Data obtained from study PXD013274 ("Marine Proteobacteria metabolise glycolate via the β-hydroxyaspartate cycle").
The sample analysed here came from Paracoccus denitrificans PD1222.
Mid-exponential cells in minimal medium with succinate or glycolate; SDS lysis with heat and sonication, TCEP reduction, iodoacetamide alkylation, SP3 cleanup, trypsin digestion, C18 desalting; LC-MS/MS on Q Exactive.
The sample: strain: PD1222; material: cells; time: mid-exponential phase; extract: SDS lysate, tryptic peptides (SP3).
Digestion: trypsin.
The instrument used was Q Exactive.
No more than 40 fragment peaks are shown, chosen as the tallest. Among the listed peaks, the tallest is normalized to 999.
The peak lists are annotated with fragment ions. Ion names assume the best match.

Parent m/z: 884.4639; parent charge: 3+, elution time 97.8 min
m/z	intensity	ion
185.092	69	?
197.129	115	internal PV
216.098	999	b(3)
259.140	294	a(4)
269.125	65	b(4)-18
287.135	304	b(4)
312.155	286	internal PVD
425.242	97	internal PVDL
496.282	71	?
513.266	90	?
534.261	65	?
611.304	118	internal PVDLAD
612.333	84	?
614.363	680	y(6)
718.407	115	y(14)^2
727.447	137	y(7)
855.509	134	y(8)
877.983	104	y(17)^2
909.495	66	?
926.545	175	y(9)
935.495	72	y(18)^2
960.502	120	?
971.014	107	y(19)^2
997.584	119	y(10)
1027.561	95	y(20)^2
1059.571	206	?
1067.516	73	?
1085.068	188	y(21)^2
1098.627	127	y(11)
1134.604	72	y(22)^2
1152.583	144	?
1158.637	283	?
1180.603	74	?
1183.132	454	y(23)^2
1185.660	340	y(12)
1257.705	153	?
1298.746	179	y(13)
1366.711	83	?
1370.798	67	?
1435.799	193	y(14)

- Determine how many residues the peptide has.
  Its length is 27 residues.

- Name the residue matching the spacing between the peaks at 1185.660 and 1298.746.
  They sit 113.086 apart, and that matches leucine or isoleucine (L/I) (residue mass 113.084).

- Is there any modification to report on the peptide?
  No modification to report.

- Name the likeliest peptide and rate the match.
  {"SAGAPVDLADGYVHLSTAAQLPGTLAR": "secure, 99%"}

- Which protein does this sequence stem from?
  DUF952 domain-containing protein (Pden_2883, A1B623), residues 35 to 61.

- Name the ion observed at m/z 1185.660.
  m/z 1185.660 is identified as y(12), representing the last 12 residues (STAAQLPGTLAR), charge 1+.